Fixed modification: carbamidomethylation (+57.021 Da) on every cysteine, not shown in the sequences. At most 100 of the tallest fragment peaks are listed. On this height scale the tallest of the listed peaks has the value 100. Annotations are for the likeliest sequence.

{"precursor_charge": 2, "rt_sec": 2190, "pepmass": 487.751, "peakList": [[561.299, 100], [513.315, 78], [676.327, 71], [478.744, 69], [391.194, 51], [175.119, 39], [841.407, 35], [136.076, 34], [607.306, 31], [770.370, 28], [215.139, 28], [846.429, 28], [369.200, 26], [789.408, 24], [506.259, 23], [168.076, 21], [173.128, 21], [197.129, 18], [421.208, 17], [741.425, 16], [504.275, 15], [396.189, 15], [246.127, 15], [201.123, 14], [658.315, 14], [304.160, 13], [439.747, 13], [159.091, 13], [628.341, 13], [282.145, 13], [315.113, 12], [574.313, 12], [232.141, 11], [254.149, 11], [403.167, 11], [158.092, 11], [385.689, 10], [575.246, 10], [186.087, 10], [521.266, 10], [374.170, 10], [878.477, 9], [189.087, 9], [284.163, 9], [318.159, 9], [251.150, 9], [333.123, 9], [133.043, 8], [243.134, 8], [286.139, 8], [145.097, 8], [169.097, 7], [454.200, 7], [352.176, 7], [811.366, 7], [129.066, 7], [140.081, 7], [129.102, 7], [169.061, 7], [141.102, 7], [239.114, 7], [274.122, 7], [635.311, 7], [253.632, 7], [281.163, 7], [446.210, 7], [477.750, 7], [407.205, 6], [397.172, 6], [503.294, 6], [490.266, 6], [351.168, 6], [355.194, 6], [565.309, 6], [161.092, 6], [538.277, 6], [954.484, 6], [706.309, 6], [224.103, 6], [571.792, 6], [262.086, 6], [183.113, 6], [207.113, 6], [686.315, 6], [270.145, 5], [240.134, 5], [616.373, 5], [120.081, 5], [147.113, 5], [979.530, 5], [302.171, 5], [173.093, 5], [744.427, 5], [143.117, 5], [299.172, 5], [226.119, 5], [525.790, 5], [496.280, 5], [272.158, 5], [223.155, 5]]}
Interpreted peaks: 561.30 (y5); 676.33 (y6); 478.74 (precursor-H2O++); 391.19 (y3); 175.12 (y1); 846.43 (y8); 789.41 (y7); 168.08 (b2-H2O); 504.28 (y4); 396.19 (b4-H2O); 658.32 (y6-H2O); 304.16 (y2); 282.15 (b3-NH3); 158.09 (a2); 186.09 (b2); 374.17 (y3-NH3); 286.14 (internal GLD); 454.20 (b5-NH3); 169.06 (b2-NH3); 281.16 (b3-H2O); 397.17 (b4-NH3); 299.17 (b3)
Hits:
- QGLDGLSER (very strong, 99%)
Modifications: none | Elemental formula: C39H67N13O16 | Explained intensity: 39% | Backbone bonds with an ion: 8 of 8 | Observed mass: 973.487 Da | Cleavage: one end was not made by the enzyme

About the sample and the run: The sample under study is from Mus musculus. Peptides were produced with trypsin as the protease. Which instrument and fragmentation? Orbitrap Fusion Lumos and HCD.